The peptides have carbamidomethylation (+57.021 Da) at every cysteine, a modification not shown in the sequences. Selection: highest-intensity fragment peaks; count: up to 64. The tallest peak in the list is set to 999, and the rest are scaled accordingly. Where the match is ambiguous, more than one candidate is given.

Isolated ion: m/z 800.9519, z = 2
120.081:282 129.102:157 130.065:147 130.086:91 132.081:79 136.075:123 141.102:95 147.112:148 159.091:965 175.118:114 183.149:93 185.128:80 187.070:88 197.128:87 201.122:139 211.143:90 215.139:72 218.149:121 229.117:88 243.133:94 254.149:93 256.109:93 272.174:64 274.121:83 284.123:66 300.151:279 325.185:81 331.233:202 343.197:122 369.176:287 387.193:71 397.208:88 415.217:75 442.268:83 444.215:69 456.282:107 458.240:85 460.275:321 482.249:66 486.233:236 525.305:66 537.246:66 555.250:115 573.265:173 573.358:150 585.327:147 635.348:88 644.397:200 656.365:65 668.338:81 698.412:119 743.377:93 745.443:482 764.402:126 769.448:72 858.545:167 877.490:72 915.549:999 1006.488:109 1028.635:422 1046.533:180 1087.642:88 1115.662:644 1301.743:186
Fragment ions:
147.112: y1
218.149: y2
331.233: y3
460.275: y4
573.358: y5
644.397: y6
745.443: y7
915.549: y9
1028.635: y10
1115.662: y11
1301.743: y12
187.070: b2
300.151: b3
486.233: b4
573.265: b5
743.377: b7
129.102: y1-H2O
130.086: y1-NH3
201.122: y2-NH3
442.268: y4-H2O
555.250: b5-H2O
668.338: b6-H2O
458.240: a4
185.128: internal AI
197.128: internal IT-H2O
215.139: internal IT
229.117: internal DI
243.133: internal IE
343.197: internal GITA
415.217: internal TAIE
159.091: imm W
Rank 1: ADIWSLGITAIELAK
ID confidence: firm, 99%
PTMs: none
Precursor error: +1.3 ppm
Share of listed intensity explained: 67%
Bonds covered: 13 of 14
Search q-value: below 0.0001
Measured neutral mass: 1599.889 Da
Order taken from the database: A1-D2

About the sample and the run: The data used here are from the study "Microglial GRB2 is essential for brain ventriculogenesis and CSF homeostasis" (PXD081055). Taxon: Mus musculus. The sample: material: whole brain; genotype: wild type (Grb2 fl/fl control). Proteolytic enzyme: trypsin. Acquisition details: instrument Q Exactive Plus, fragmentation HCD.